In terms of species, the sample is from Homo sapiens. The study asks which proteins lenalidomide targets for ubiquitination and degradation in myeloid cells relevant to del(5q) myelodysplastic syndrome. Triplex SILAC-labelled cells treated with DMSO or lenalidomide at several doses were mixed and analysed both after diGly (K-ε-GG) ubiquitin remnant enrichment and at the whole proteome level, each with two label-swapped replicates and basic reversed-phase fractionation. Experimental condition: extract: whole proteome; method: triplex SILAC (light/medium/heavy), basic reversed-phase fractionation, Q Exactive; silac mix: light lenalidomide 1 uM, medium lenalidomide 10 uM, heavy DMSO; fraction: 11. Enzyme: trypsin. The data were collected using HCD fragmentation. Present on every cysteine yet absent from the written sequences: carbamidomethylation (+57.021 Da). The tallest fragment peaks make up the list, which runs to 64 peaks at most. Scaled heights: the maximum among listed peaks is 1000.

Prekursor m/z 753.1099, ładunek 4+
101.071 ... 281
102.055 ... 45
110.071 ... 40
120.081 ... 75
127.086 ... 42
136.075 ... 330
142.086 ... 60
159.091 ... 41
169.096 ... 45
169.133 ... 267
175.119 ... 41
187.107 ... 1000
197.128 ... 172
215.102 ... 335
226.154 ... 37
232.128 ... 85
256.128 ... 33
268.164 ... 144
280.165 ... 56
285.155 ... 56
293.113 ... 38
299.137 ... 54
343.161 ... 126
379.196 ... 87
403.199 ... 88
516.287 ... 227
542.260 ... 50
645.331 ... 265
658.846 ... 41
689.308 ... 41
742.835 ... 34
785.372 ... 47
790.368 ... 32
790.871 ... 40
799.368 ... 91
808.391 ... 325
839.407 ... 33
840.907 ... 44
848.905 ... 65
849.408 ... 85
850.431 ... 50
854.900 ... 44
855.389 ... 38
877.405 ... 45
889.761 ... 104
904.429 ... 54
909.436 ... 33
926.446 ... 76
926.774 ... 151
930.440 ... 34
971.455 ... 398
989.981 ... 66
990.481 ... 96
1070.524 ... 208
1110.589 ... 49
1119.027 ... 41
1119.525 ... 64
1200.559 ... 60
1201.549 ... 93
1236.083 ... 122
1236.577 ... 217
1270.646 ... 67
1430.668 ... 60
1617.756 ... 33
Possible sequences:
1) DVQPVAYEEPKHWCSIVYYELNNR [0.99]
Explained intensity: 75%
Bonds covered: 16 of 23
Source protein: Mothers against decapentaplegic homolog 5 (SMAD5, Q99717)
Residues: 259-282
Explained peaks: Imm-Q at 101.071; Imm-E at 102.055; Imm-H at 110.071; Imm-Y at 136.075; Imm-W at 159.091; PV-CO internal at 169.133; y1 at 175.119; a2 at 187.107; PV internal at 197.128; b2 at 215.102; PK internal at 226.154; PVA internal at 268.164; YE internal at 293.113; b3 at 343.161; y3 at 403.199; y4 at 516.287; y5 at 645.331; PVAYEE internal at 689.308; y6 at 808.391; y13(2+) at 877.405; y21(3+) at 889.761; y7 at 971.455; y15(2+) at 989.981; y15(2+) 13C at 990.481; y8 at 1070.524; y17(2+) at 1119.027; y17(2+) 13C at 1119.525; y18(2+) at 1200.559; y19(2+) at 1236.083; y19(2+) 13C at 1236.577; y10 at 1270.646; y11 at 1430.668